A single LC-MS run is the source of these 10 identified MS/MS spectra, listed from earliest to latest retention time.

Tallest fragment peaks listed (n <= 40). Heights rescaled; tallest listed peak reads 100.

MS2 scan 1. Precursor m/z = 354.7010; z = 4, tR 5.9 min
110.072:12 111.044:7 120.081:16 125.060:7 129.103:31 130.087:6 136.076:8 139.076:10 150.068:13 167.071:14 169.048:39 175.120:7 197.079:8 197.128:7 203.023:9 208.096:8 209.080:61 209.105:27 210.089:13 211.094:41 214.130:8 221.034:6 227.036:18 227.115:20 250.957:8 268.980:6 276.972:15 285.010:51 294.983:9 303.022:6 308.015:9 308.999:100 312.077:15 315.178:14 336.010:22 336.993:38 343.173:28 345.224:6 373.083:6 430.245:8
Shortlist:
1. RGEVSGSGKKPWK (fairly confident)
Peaks accounted for: y1-H2O (129.103) | b3 (343.173) | a3 (315.178) | b2 (214.130) | y3 (430.245) | y1-NH3 (130.087)

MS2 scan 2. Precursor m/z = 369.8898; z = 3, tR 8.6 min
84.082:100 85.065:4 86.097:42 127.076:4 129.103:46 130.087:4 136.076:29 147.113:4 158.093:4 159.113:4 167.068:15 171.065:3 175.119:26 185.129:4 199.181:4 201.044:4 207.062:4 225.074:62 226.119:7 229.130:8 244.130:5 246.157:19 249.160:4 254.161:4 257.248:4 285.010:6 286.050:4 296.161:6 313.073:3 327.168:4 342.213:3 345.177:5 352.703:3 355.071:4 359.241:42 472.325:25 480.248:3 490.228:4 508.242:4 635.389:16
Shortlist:
1. KTDKYIIAR (fairly confident)
Peaks accounted for: imm(K-NH3) (84.082) | imm(L/I) (86.097) | y3 (359.241) | imm(Y) (136.076) | y1 (175.119) | y4 (472.325) | y2 (246.157) | y5 (635.389) | y2-NH3 (229.130) | int. DK (244.130) | b3 (345.177) | int. IA (185.129) | y1-NH3 (158.093) | int. TDKY (508.242) | b3-H2O (327.168) | y3-NH3 (342.213)

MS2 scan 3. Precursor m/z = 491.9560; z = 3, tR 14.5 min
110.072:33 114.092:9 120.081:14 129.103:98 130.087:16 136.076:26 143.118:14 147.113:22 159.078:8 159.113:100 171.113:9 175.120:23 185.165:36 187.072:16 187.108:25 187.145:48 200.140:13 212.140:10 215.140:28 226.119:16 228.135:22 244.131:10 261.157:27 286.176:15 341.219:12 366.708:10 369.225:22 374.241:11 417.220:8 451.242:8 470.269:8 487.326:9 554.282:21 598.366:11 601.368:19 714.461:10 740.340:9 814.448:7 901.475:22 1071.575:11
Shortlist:
1. M[+15.9949]KAKEGVINLLNK (fairly confident)
Peaks accounted for: y1-H2O (129.103) | y2 (261.157) | y1 (147.113) | y5 (601.368) | y1-NH3 (130.087) | y3 (374.241) | y2-NH3 (244.131) | b2-CH4SO (212.140) | y4 (487.326)
Likely also present: SVTLAVSTDKTPPR (3+), giving y1 (175.120) | b2 (187.108) | y3 (369.225) | y5 (598.366) | y7 (814.448) | y8 (901.475)

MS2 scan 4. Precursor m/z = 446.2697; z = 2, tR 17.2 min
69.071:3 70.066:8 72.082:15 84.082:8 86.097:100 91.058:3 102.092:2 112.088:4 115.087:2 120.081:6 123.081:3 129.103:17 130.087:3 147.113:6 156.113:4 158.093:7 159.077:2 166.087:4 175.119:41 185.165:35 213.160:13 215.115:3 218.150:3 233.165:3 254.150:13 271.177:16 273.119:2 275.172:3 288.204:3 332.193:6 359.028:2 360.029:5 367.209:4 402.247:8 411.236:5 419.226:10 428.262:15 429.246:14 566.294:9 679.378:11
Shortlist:
1. IVIFSGGAK (confident)
Peaks accounted for: imm(L/I) (86.097) | a2 (185.165) | y1-H2O (129.103) | imm(V) (72.082) | b2 (213.160) | y7 (679.378) | y5 (419.226) | y6 (566.294) | imm(K-NH3) (84.082) | y1 (147.113) | y4 (332.193) | imm(F) (120.081) | y3 (275.172) | y1-NH3 (130.087) | y2 (218.150) | int. SGGA (273.119)

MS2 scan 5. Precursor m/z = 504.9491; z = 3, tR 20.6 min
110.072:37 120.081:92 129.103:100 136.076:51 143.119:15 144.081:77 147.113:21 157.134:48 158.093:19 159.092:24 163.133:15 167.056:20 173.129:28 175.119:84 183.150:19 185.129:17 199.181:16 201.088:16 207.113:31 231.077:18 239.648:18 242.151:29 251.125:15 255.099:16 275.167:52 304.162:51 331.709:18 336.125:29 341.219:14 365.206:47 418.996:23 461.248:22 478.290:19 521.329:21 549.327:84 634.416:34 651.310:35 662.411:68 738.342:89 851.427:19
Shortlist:
1. ARHIALISFAEER (confident)
Peaks accounted for: imm(F) (120.081) | y6 (738.342) | b5 (549.327) | y1 (175.119) | b6 (662.411) | b5^2 (275.167) | y2 (304.162) | int. IA-CO (157.134) | b3 (365.206) | imm(H) (110.072) | y5 (651.310) | a6 (634.416) | a5 (521.329) | y7 (851.427) | y1-NH3 (158.093) | b4 (478.290) | b6^2 (331.709) | b4^2 (239.648) | int. IA (185.129) | int. AE (201.088)

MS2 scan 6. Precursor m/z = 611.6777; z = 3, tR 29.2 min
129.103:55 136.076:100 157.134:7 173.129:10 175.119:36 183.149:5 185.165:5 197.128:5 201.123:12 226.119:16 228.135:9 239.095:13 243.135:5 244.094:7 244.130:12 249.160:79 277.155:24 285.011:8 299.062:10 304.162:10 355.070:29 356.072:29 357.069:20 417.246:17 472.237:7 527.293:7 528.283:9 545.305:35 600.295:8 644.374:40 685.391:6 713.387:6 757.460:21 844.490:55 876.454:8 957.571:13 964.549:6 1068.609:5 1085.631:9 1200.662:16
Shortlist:
1. LYLDKDQISLVQLER (confident)
Peaks accounted for: imm(Y) (136.076) | a2 (249.160) | y7 (844.490) | y5 (644.374) | y1 (175.119) | y4 (545.305) | b2 (277.155) | y6 (757.460) | y3 (417.246) | y10 (1200.662) | y8 (957.571) | int. IS (201.123) | int. DK (244.130) | int. IS-CO (173.129) | y2 (304.162) | y4-NH3 (528.283) | int. VQ (228.135) | y9 (1085.631) | b7 (876.454) | int. DQ (244.094) | y4-H2O (527.293) | y12-H2O^2 (713.387) | y9-NH3 (1068.609) | int. LE (243.135)

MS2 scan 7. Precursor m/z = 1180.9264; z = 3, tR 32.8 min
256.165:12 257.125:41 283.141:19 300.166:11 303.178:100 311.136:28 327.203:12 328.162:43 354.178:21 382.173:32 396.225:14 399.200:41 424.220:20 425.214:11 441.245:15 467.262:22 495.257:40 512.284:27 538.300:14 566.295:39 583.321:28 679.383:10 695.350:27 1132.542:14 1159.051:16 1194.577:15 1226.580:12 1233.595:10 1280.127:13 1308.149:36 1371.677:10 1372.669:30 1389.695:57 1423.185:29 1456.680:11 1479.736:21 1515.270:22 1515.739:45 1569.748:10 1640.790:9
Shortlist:
1. AANAALALTEGGLAAAEIHGYADTRPVMANTTDAGR (fairly confident)
Peaks accounted for: y3 (303.178) | y13 (1389.695) | b4 (328.162) | b3 (257.125) | b5 (399.200) | b6-NH3 (495.257) | b7-NH3 (566.295) | y26^2 (1308.149) | b5-NH3 (382.173) | y27^2 (1372.669) | y28^2 (1423.185) | b4-NH3 (311.136) | b7 (583.321) | b6 (512.284) | y13^2 (695.350) | y29^2 (1479.736) | y22^2 (1159.051) | y23^2 (1194.577) | y11 (1132.542) | int. AAL (256.165) | int. AALA (327.203) | a4 (300.166) | y13-H2O (1371.677) | b8-NH3 (679.383)

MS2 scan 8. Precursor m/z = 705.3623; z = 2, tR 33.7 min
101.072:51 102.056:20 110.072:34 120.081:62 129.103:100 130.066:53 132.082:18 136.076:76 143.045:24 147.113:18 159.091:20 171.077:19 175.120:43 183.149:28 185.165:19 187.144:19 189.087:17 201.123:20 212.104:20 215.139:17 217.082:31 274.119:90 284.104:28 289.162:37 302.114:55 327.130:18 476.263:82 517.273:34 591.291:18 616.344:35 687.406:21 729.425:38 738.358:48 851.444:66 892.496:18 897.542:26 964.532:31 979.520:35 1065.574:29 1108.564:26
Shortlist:
1. TDQTLLFDFGPR (confident)
Peaks accounted for: y4 (476.263) | y7 (851.444) | imm(F) (120.081) | imm(Q) (101.072) | y6 (738.358) | y1 (175.120) | b2 (217.082) | y8 (964.532) | y9 (1065.574) | b3-H2O (327.130) | y5 (591.291) | a2 (189.087)
Likely also present: DWESYLVVENR (2+), giving y2 (289.162) | b2 (302.114) | y4 (517.273) | y5 (616.344) | y6 (729.425) | y7 (892.496) | y8 (979.520) | y9 (1108.564)

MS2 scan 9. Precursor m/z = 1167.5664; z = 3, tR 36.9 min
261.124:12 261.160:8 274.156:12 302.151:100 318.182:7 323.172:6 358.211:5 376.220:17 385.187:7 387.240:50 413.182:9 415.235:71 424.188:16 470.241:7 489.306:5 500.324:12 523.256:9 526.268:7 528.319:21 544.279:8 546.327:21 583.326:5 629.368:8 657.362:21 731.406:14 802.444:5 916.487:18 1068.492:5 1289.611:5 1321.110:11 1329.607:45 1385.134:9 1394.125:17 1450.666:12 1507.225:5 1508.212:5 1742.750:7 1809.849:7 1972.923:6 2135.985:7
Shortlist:
1. SVPGFLIEPYYVYYSNRYGSNDNAGQGLGTAK (fairly confident)
Peaks accounted for: int. PGF (302.151) | int. PGFL (415.235) | y24^2 (1329.607) | y7-NH3 (657.362) | y6-H2O (528.319) | y6 (546.327) | y10 (916.487) | y4 (376.220) | y25^2 (1394.125) | int. PYY (424.188) | y8 (731.406) | int. PY (261.124) | y24-NH3^2 (1321.110) | y25-H2O^2 (1385.134) | int. PYYV (523.256) | int. FL (261.160) | y20 (2135.985) | y18 (1809.849) | b5-H2O (470.241) | int. GFL (318.182) | y19 (1972.923) | b4-H2O (323.172) | y5 (489.306) | y20^2 (1068.492) | y4-H2O (358.211) | b6-H2O (583.326) | y27^2 (1507.225) | y14 (1289.611) | y9 (802.444)

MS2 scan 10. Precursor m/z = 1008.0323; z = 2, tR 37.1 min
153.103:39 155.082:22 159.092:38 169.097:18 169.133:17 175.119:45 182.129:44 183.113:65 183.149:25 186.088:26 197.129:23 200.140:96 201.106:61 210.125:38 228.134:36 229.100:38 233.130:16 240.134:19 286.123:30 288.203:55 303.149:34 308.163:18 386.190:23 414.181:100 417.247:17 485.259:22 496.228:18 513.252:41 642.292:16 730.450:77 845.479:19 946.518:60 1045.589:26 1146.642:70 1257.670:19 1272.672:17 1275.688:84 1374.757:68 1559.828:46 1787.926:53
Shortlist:
1. QVPMGQVETVTDSLIELR (confident)
Peaks accounted for: int. PMGQ (414.181) | a2 (200.140) | y11 (1275.688) | y6 (730.450) | y10 (1146.642) | y12 (1374.757) | int. PM-CO (201.106) | y8 (946.518) | y2 (288.203) | y16 (1787.926) | y14 (1559.828) | y1 (175.119) | b5 (513.252) | int. PM (229.100) | b2-H2O (210.125) | b2 (228.134) | int. PMG (286.123) | y9 (1045.589) | int. GQ (186.088) | int. VP (197.129) | a5 (485.259) | y11-H2O (1257.670) | y7 (845.479) | b3-NH3 (308.163) | b5-NH3 (496.228) | y3 (417.247) | int. VP-CO (169.133) | int. PMGQVE (642.292)

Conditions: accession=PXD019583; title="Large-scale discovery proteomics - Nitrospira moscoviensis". This one is from Nitrospira moscoviensis. Sample conditions: strain: M-1; genome: NZ_CP011801.1; material: cells; medium: NOB mineral salts medium with nitrite; setting: membrane bioreactor, steady state; extract: membrane protein fraction (DDM solubilised). Digestion was done with trypsin. Note that the instrument was Q Exactive.